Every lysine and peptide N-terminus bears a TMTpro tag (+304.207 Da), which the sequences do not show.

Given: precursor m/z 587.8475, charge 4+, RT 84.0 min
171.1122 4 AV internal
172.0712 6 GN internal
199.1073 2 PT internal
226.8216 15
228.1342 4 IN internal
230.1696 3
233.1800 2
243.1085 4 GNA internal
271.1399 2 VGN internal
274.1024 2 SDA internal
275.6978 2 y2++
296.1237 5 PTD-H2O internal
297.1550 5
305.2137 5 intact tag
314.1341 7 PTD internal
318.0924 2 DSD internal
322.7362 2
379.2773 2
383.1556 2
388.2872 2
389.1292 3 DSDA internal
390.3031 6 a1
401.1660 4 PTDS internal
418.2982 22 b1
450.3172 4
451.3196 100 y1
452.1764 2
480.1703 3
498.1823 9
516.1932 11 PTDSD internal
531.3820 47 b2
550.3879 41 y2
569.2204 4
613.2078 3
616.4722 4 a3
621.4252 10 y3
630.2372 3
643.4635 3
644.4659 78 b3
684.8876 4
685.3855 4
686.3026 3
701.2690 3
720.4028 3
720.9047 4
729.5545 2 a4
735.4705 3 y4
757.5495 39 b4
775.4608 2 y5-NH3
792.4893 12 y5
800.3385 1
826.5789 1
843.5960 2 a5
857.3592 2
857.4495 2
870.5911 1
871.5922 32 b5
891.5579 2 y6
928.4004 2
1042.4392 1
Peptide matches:
* ILLINPTDSDAVGNAVK, probability 99%
Modified residues: only the fixed ones
Theoretical neutral mass: 2347.3608 Da
Precursor mass error: +0.0 ppm
Matched intensity: 83%
Backbone bonds with an ion: 11 of 16
Neutral mass: 2347.361 Da
Order not fixed by the main ion series: P6-A11

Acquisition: Cleavage enzyme: trypsin. Analysis was carried out on Orbitrap Fusion Lumos.